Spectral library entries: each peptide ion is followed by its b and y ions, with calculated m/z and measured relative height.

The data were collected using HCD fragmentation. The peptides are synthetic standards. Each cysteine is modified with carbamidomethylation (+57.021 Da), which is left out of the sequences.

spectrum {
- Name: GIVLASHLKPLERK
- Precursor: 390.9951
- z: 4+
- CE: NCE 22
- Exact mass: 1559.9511
171.113	160 [b2]
270.181	20 [b3]
321.700	70 [y5(2+)]
369.893	30 [y9(3+)]
393.572	120 [y10(3+)]
431.266	400 [y11(3+)]
442.290	10 [y7(2+)]
464.289	970 [y12(3+)]
510.819	40 [y8(2+)]
554.335	120 [y9(2+)]
589.854	1000 [y10(2+)]
642.393	90 [y5]
646.396	330 [y11(2+)]
770.488	20 [y6]
}

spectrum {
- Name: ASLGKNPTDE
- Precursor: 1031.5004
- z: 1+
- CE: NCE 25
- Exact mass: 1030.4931
272.160	10 [b3]
329.182	60 [b4]
457.277	310 [b5]
461.188	130 [y4]
571.320	1000 [b6]
575.231	210 [y5]
668.373	40 [b7]
703.326	60 [y6]
760.347	140 [y7]
769.420	80 [b8]
873.431	90 [y8]
884.447	270 [b9]
960.463	20 [y9]
}

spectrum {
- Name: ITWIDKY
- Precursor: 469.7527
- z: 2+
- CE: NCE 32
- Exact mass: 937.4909
182.081	680 [y1]
215.139	470 [b2]
310.176	760 [y2]
362.687	60 [y5(2+)]
401.218	130 [b3]
413.211	60 [y6(2+)]
425.203	1000 [y3]
538.287	740 [y4]
724.366	860 [y5]
825.414	520 [y6]
}

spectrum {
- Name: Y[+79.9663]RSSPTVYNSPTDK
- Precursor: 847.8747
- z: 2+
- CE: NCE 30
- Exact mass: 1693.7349
147.113	250 [y1]
262.140	240 [y2]
363.187	50 [y3]
460.240	1000 [y4]
517.721	50 [b8(2+)]
547.272	350 [y5]
574.202	150 [b4]
618.258	100 [b10(2+)]
661.315	250 [y6]
772.303	150 [b6]
824.378	540 [y7]
871.371	360 [b7]
1034.434	450 [b8]
1121.547	170 [y10]
1148.477	500 [b9]
1235.509	230 [b10]
1548.637	210 [b13]
}

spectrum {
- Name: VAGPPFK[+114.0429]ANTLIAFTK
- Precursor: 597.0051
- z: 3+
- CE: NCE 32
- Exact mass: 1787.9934
147.113	200 [y1]
171.113	700 [b2]
228.134	240 [b3]
248.160	430 [y2]
325.187	50 [b4]
395.229	400 [y3]
422.240	40 [b5]
466.266	760 [y4]
498.767	20 [b9(2+)]
549.291	20 [b10(2+)]
569.308	100 [b6]
579.350	980 [y5]
610.854	80 [y10(2+)]
684.388	90 [y11(2+)]
692.434	490 [y6]
732.914	520 [y12(2+)]
771.427	50 [b14(2+)]
781.440	1000 [y13(2+)]
793.482	320 [y7]
809.951	450 [y14(2+)]
811.446	50 [b7]
845.470	150 [y15(2+)]
882.483	70 [b8]
907.525	290 [y8]
978.562	400 [y9]
996.526	30 [b9]
1220.700	110 [y10]
1367.768	60 [y11]
1464.821	240 [y12]
}

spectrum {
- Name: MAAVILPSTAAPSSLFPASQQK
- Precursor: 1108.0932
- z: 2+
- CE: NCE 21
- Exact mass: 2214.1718
147.113	10 [y1]
274.122	30 [b3]
373.190	100 [b4]
486.274	290 [b5]
490.262	20 [y4]
599.359	550 [b6]
658.352	260 [y6]
805.420	90 [y7]
808.918	150 [y16(2+)]
865.460	160 [y17(2+)]
884.491	30 [b9]
922.002	90 [y18(2+)]
955.528	70 [b10]
1026.565	210 [b11]
1189.621	350 [y11]
1260.658	150 [y12]
1297.682	20 [b14]
1331.695	100 [y13]
1410.766	20 [b15]
1519.775	30 [y15]
1557.834	110 [b16]
1616.828	1000 [y16]
1729.912	120 [y17]
1842.996	20 [y18]
}

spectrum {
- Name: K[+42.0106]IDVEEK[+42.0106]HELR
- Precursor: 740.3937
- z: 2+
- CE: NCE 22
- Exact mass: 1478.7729
175.119	120 [y1]
284.197	380 [b2]
288.203	260 [y2]
399.224	410 [b3]
417.246	190 [y3]
498.292	190 [b4]
541.285	90 [y8(2+)]
554.305	300 [y4]
598.799	420 [y9(2+)]
627.335	150 [b5]
655.341	80 [y10(2+)]
724.410	200 [y5]
756.377	100 [b6]
853.453	290 [y6]
926.483	100 [b7]
982.495	530 [y7]
1063.542	150 [b8]
1081.564	350 [y8]
1192.584	190 [b9]
1196.591	1000 [y9]
1305.668	140 [b10]
1309.675	40 [y10]
}

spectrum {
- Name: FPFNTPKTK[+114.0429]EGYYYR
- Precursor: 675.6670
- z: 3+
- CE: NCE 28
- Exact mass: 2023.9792
175.119	72 [y1]
245.128	277 [b2]
338.182	24 [y2]
392.197	36 [b3]
501.246	60 [y3]
506.240	36 [b4]
546.759	36 [y7(2+)]
588.314	60 [b9(2+)]
597.283	60 [y8(2+)]
607.287	60 [b5]
652.835	48 [b10(2+)]
661.330	84 [y9(2+)]
664.309	60 [y4]
681.346	24 [b11(2+)]
709.857	675 [y10(2+)]
721.330	217 [y5]
760.381	265 [y11(2+)]
762.878	12 [b12(2+)]
817.402	590 [y12(2+)]
850.373	169 [y6]
890.936	1000 [y13(2+)]
939.463	386 [y14(2+)]
1092.511	72 [y7]
1193.559	60 [y8]
1418.706	60 [y10]
}

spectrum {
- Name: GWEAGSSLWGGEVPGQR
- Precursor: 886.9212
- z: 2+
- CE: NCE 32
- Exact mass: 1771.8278
175.119	90 [y1]
244.108	470 [b2]
303.178	20 [y2]
360.199	40 [y3]
373.151	160 [b3]
444.188	50 [b4]
457.252	1000 [y4]
501.209	40 [b5]
556.320	230 [y5]
588.241	30 [b6]
675.273	30 [b7]
685.363	40 [y6]
742.384	160 [y7]
788.357	40 [b8]
799.406	740 [y8]
974.437	30 [b9]
985.485	760 [y9]
1098.569	240 [y10]
1185.601	230 [y11]
1272.633	150 [y12]
1316.591	10 [b13]
1329.655	280 [y13]
1400.692	160 [y14]
1529.734	50 [y15]
}

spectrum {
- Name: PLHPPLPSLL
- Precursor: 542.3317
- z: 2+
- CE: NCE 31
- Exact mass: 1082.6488
132.102	370 [y1]
211.144	60 [b2]
245.186	350 [y2]
271.658	50 [b5(2+)]
328.200	170 [b6(2+)]
348.203	430 [b3]
376.726	130 [b7(2+)]
420.242	260 [b8(2+)]
429.271	380 [y4]
445.256	210 [b4]
655.393	1000 [b6]
736.460	170 [y7]
839.477	680 [b8]
952.561	320 [b9]
}

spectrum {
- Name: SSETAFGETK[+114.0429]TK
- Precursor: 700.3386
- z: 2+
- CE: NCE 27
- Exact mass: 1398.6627
147.113	50 [y1]
175.071	90 [b2]
248.160	60 [y2]
304.114	90 [b3]
405.162	140 [b4]
462.743	50 [y7(2+)]
476.199	170 [b5]
490.298	60 [y3]
498.261	20 [y8(2+)]
548.785	80 [y9(2+)]
591.346	150 [y4]
613.307	60 [y10(2+)]
623.267	70 [b6]
656.823	30 [y11(2+)]
680.289	10 [b7]
720.389	110 [y5]
777.410	850 [y6]
809.331	20 [b8]
910.379	10 [b9]
924.479	1000 [y7]
995.516	440 [y8]
1096.563	290 [y9]
1152.517	20 [b10]
1225.606	40 [y10]
1253.564	20 [b11]
}

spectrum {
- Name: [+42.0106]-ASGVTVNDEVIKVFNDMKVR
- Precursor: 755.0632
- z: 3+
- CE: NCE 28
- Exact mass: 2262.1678
175.119	20 [y1]
201.087	20 [b2]
258.108	270 [b3]
274.187	10 [y2]
357.177	140 [b4]
533.323	40 [y4]
568.816	20 [y9(2+)]
625.358	20 [y10(2+)]
674.892	20 [y11(2+)]
739.413	50 [y12(2+)]
762.393	30 [y6]
796.927	50 [y13(2+)]
853.948	320 [y14(2+)]
903.483	280 [y15(2+)]
909.461	70 [y7]
954.006	1000 [y16(2+)]
1003.541	80 [y17(2+)]
1008.530	60 [y8]
1032.051	90 [y18(2+)]
1075.567	40 [y19(2+)]
1136.625	50 [y9]
1249.708	40 [y10]
}

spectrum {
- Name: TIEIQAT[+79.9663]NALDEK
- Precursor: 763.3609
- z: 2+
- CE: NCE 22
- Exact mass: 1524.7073
147.113	260 [y1]
215.139	580 [b2]
276.155	260 [y2]
344.182	1000 [b3]
391.182	510 [y3]
457.266	360 [b4]
504.266	240 [y4]
535.232	140 [y9(2+)]
575.304	200 [y5]
585.324	200 [b5]
591.774	230 [y10(2+)]
656.295	560 [y11(2+)]
689.346	170 [y6]
870.360	260 [y7]
941.398	640 [y8]
1022.455	160 [b9]
1069.456	370 [y9]
1135.539	120 [b10]
1182.540	530 [y10]
1250.566	140 [b11]
1311.583	610 [y11]
1379.609	140 [b12]
}